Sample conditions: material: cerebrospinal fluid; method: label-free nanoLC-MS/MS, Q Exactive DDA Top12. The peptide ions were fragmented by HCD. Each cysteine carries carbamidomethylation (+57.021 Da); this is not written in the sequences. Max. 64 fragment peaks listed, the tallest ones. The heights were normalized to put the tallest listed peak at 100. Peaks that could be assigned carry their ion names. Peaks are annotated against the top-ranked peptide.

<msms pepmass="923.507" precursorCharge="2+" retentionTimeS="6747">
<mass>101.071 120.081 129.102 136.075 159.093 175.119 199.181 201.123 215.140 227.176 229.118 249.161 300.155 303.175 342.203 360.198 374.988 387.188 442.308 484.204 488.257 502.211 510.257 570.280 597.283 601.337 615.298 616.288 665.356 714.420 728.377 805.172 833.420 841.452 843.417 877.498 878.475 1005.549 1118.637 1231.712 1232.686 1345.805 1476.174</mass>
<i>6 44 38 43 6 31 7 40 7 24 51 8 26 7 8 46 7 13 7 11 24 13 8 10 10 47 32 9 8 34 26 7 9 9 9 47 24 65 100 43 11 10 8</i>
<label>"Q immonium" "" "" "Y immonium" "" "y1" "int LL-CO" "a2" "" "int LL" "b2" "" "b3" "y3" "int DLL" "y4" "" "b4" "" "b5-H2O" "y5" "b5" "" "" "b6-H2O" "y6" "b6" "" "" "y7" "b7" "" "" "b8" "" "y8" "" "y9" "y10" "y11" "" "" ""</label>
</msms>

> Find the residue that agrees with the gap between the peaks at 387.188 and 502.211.
Gap: 115.023 | Match: aspartate (D) | Residue mass: 115.027

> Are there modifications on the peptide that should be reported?
No modification to report.

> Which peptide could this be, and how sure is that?
DLASDLLLQYLLQGGAR
Assignment confidence: 0.99

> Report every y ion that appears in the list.
y1, y3, y4, y5, y6, y7, y8, y9, y10 and y11.

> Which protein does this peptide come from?
Neurosecretory protein VGF (VGF, O15240), residues 326 to 342.